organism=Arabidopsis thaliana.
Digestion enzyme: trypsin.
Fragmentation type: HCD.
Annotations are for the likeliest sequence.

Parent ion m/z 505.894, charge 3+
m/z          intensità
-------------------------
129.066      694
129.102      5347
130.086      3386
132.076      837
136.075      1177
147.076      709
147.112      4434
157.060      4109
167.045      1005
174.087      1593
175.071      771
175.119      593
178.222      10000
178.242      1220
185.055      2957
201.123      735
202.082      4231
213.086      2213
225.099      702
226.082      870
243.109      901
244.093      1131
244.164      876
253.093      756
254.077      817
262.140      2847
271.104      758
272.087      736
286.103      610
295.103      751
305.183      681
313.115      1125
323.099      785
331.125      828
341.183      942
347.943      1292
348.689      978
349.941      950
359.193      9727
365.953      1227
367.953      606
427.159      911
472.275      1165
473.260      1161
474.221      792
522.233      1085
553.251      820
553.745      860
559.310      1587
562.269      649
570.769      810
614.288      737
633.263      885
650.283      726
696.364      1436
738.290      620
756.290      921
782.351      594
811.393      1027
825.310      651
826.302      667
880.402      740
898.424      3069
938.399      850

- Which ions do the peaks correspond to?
  129.102 -> y1-H2O, 130.086 -> y1-NH3, 147.076 -> int SS-CO, 147.112 -> y1, 157.060 -> int SS-H2O, 174.087 -> a2, 175.071 -> int SS, 185.055 -> b2-NH3, 201.123 -> int SL, 202.082 -> b2, 213.086 -> int PD, 225.099 -> int HS, 243.109 -> int NQ, 253.093 -> int DH, 262.140 -> y2, 271.104 -> b3-H2O, 272.087 -> b3-NH3, 313.115 -> int QSD-H2O, 331.125 -> int QSD, 341.183 -> y3-H2O, 348.689 -> y6++, 359.193 -> y3, 427.159 -> int SDHS, 472.275 -> y4, 559.310 -> y5, 570.769 -> y10++, 614.288 -> y11++, 696.364 -> y6, 811.393 -> y7, 898.424 -> y8

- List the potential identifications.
  1) SNSSNQSDHSLPDK (very high)

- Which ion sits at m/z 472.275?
  The peak at m/z 472.275 is assigned to y4, which represents the last 4 residues (LPDK), charge 1+.

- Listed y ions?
  y1, y2, y3, y4, y5, y6, y7, y8, y10 and y11.